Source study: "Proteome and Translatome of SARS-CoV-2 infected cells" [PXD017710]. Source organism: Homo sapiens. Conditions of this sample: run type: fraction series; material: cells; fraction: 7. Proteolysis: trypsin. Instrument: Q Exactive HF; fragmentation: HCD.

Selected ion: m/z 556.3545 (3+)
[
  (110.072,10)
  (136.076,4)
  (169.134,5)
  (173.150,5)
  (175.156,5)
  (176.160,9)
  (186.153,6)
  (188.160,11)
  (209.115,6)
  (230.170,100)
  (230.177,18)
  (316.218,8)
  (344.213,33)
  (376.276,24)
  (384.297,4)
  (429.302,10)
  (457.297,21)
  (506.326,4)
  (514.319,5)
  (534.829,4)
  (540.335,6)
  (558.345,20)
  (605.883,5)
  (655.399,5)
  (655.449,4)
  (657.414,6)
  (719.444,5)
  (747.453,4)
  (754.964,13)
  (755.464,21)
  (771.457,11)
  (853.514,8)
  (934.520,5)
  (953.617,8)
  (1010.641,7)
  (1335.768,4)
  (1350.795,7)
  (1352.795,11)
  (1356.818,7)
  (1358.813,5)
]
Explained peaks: 376.276 -> y1, 1010.641 -> y4, 605.883 -> y6 2+, 344.213 -> b1, 457.297 -> b2, 558.345 -> b3, 657.414 -> b4, 771.457 -> b5, 934.520 -> b6, 540.335 -> b3-H2O, 316.218 -> a1, 429.302 -> a2, 136.076 -> imm. Y, 230.170 -> intact tag
Suggested sequence: [TMT6plex]-NLTVNYK[TMT6plex]K[TMT6plex]
Estimated probability: 0.99
Mods: a TMT 6/10/11-plex tag on the N-terminus, a TMT 6/10/11-plex tag on K7 and a TMT 6/10/11-plex tag on K8 | Molecular formula: C68[13C]12H134N15[15N]3O19 | Precursor error: +1.8 ppm | Share of listed intensity explained: 57% | Cleavages seen: 7 of 7 | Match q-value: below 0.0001 | From protein: Sulfide:quinone oxidoreductase, mitochondrial (SQOR, Q9Y6N5) | Location: 254-261 | Species: Homo sapiens | Residues the ladder does not order: none